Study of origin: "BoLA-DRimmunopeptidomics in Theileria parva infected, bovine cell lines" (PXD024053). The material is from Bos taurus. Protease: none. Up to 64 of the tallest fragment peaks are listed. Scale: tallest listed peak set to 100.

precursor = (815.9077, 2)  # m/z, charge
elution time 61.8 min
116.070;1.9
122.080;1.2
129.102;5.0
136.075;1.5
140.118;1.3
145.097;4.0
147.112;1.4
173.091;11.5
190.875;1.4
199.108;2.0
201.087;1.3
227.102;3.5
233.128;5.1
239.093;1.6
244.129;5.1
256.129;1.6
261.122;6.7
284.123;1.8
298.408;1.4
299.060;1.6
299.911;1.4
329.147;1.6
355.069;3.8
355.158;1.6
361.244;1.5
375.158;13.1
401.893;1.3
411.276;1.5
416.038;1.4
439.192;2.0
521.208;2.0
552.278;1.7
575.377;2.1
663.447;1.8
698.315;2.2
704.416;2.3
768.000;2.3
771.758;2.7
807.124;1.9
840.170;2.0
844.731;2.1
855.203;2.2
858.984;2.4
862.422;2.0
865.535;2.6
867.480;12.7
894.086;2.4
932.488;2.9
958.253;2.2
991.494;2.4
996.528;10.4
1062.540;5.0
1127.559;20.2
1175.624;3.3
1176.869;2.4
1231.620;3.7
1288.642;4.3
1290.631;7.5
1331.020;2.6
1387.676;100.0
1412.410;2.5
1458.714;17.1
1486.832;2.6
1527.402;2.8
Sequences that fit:
- TAAPYMEYETLTLK - firm
Molecular formula: C74H115N15O24S
Precursor error: +3.0 ppm
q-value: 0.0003
Neutral mass: 1629.801 Da
Residues whose order the peaks leave open: T1-A2, T10-L11, T12-L13
Explained peaks:
129.10 → y1-H2O+
136.08 → Imm-Y
145.10 → a2+
147.11 → y1+
173.09 → b2+
233.13 → int PY-CO
244.13 → b3+
261.12 → int PY
361.24 → y3+
521.21 → int PYME
575.38 → y5+
704.42 → y6+
867.48 → y7+
996.53 → y8+
1127.56 → y9+
1290.63 → y10+
1387.68 → y11+
1458.71 → y12+